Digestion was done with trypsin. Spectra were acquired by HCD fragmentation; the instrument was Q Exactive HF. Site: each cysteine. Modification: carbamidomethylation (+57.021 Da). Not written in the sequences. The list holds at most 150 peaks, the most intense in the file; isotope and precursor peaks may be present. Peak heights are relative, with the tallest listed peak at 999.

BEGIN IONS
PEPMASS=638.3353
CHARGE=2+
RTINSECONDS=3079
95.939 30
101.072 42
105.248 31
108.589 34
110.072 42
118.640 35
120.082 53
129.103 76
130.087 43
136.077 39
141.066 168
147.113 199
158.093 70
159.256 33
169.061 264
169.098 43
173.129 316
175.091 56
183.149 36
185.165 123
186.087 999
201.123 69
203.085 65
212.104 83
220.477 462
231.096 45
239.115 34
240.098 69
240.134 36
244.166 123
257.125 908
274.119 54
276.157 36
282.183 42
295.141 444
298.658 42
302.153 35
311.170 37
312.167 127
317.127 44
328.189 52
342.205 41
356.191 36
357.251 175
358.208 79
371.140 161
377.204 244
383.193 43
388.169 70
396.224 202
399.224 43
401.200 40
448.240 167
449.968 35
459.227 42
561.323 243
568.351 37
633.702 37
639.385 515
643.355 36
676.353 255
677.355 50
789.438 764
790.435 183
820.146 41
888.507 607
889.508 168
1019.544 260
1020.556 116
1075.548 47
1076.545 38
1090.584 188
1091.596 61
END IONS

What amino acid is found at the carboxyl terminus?
It is lysine (K).

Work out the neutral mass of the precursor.
By the relation M = (m/z − 1.00728) × 2, M is 1274.656 Da.

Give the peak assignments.
147.11 [y1], 276.16 [y2], 377.20 [y3], 448.24 [y4], 561.32 [y5], 676.35 [y6], 789.44 [y7], 888.51 [y8], 1019.54 [y9], 1090.58 [y10], 186.09 [b2], 257.13 [b3], 388.17 [b4], 129.10 [y1-H2O], 130.09 [y1-NH3], 169.06 [b2-NH3], 239.12 [b3-H2O], 240.10 [b3-NH3], 371.14 [b4-NH3], 158.09 [a2], 175.09 [int AM-CO], 203.09 [int AM], 231.10 [int TE], 302.15 [int AMV], 317.13 [int NAM], 328.19 [int VID], 342.21 [int IDL], 459.23 [int MVID], 677.36 [y6 M+1], 790.44 [y7 M+1], 889.51 [y8 M+1], 1020.56 [y9 M+1], 1091.60 [y10 M+1]

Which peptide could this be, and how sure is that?
ANAMVIDLATEK
Confidence: 0.99

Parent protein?
GH01188p (Dmel\CG5886, Q9VBL3), residues 289 to 300.

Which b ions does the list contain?
b2, b3 and b4.

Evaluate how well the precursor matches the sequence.
Expected m/z 638.3343; deviation +1.6 ppm.